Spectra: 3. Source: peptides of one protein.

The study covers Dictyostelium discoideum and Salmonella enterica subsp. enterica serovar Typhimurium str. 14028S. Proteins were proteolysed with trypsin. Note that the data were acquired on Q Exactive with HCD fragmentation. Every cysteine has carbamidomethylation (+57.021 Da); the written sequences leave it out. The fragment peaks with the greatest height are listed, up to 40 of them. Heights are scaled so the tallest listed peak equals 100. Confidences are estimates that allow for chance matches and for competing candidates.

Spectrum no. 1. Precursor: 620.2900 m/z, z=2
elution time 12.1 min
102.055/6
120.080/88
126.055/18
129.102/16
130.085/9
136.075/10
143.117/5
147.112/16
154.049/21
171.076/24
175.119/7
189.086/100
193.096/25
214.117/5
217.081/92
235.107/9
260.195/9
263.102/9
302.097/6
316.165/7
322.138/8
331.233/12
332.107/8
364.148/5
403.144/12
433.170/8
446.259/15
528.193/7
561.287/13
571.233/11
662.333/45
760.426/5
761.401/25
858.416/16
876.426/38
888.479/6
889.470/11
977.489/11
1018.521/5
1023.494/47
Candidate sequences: {"SEFS(+27.99)VTDDAIK": 0.90}
Peak identities:
102.06 imm E
120.08 imm F
129.10 y1-H2O+
130.09 y1-NH3+
147.11 y1+
189.09 a2+
217.08 b2+
235.11 internal-FS(+27.99)-CO
260.20 y2+
263.10 internal-FS(+27.99)
302.10 internal-DDA
331.23 y3+
332.11 internal-TDD
364.15 b3+
403.14 internal-TDDA
446.26 y4+
561.29 y5+
662.33 y6+
761.40 y7+
858.42 y8-H2O+
876.43 y8+
1023.49 y9+

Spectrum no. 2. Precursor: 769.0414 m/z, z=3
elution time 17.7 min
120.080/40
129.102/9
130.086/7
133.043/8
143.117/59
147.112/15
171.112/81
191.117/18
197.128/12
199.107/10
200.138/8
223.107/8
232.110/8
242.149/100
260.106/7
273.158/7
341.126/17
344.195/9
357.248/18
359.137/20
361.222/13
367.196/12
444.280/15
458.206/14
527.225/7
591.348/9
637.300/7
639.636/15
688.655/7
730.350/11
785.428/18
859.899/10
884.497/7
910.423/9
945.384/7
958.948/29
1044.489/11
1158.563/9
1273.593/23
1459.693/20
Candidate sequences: {"GIAFPTCVSVN(+0.98)NCVGHFSPLK": 0.90, "GIAFPTCVSVNN(+0.98)CVGHFSPLK": 0.05}
Peak identities for the leading candidate:
120.08 imm F
129.10 y1-H2O+
130.09 y1-NH3+
133.04 imm C(cam)
143.12 a2+
147.11 y1+
171.11 b2+
199.11 internal-PT
232.11 internal-CV-CO
242.15 b3+
260.11 internal-CV
341.13 internal-PTC-H2O
357.25 y3+
359.14 internal-PTC
444.28 y4+
458.21 internal-PTCV
591.35 y5+
637.30 y11++
688.66 y18+++
730.35 y13++
785.43 y7+
859.90 y15++
884.50 y8+
910.42 y16++
958.95 y17++
1158.56 y10+
1273.59 y11+
1459.69 y13+

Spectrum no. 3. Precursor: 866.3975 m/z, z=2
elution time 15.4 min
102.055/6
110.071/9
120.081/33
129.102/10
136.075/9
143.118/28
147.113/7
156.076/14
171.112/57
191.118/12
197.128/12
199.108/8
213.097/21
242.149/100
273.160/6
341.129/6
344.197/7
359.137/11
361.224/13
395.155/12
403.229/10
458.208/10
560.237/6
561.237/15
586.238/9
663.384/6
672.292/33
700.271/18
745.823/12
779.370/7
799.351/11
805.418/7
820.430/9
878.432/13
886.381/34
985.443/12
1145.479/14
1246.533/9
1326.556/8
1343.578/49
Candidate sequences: {"GIAFPTCVSVNNCVGH": 0.99}
Peak identities:
110.07 imm H
120.08 imm F
143.12 a2+
156.08 y1+
171.11 b2+
199.11 internal-PT
213.10 y2+
242.15 b3+
341.13 internal-PTC-H2O
359.14 internal-PTC
458.21 internal-PTCV
586.24 y5+
672.29 y12++
745.82 y13++
799.35 y7+
886.38 y8+
985.44 y9+
1145.48 y10+
1246.53 y11+
1326.56 y12-NH3+
1343.58 y12+

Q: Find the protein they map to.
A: Proliferation-associated protein A (prlA, Q1ZXG4, Dictyostelium discoideum).

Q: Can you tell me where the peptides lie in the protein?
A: GIAFPTCVSVNNCVGH (80-95), GIAFPTCVSVNNCVGHFSPLK (80-100), SEFSVTDDAIK (348-358).

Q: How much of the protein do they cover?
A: Sequence coverage: 32/385 residues, 8%.